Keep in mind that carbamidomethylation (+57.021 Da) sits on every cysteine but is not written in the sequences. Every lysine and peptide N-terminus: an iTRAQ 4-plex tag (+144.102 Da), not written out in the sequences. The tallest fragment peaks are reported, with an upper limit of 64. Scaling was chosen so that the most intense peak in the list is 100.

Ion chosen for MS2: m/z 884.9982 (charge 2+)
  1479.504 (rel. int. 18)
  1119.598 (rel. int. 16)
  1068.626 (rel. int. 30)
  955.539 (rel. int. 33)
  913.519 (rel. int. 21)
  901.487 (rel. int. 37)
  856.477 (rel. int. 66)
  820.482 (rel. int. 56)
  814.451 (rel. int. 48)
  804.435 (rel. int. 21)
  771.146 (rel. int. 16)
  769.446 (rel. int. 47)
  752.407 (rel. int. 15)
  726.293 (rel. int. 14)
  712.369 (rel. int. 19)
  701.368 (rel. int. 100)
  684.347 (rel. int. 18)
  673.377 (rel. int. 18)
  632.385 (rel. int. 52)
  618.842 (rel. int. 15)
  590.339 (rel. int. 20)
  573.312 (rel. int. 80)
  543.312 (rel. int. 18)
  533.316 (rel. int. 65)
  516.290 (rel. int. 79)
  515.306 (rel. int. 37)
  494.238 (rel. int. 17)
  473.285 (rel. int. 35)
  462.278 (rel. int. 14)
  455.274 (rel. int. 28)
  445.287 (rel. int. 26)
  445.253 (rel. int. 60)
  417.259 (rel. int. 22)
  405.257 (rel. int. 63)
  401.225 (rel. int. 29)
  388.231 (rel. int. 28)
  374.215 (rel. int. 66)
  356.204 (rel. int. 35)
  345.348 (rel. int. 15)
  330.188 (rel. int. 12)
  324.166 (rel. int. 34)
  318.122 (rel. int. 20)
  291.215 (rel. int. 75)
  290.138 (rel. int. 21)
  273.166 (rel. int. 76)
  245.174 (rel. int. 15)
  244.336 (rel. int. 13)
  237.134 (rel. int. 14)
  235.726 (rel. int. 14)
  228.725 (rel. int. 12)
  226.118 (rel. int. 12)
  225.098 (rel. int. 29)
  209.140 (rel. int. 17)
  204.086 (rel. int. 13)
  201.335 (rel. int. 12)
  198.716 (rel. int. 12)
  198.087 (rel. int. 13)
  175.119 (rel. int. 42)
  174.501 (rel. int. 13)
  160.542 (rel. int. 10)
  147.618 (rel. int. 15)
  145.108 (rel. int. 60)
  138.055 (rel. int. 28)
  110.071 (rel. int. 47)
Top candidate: QTAQQIVSHVQNK, confident
Monoisotopic mass: 1767.9835 Da
Intensity explained: 69%
Cleavages seen: 12 of 12
Protein's organism: Mus musculus
Neutral mass: 1767.982 Da
Residues whose order the peaks leave open: none
Ion assignments:
y1 291.215
y2 405.257
y3 533.316
y4 632.385
y5 769.446
y6 856.477
y7 955.539
y8 1068.626
b1 273.166
b2 374.215
b3 445.253
b4 573.312
b5 701.368
b6 814.451
b7 913.519
b10++ 618.842
y2-NH3 388.231
y3-H2O 515.306
y3-NH3 516.290
y5-NH3 752.407
y9-NH3++ 590.339
b2-H2O 356.204
b5-NH3 684.347
b9-H2O 1119.598
a1 245.174
a3 417.259
a5 673.377
HV-CO internal 209.140
SH internal 225.098
HV internal 237.134
VSH internal 324.166
Imm-H 110.071
cleaved tag 145.108

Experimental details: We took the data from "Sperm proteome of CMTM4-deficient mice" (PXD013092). The sample was obtained from Mus musculus. Recorded for this sample: material: sperm; itraq mix: Cmtm4 knockout and wild type. Digestion protease: trypsin. Mass spectrometer: Q Exactive.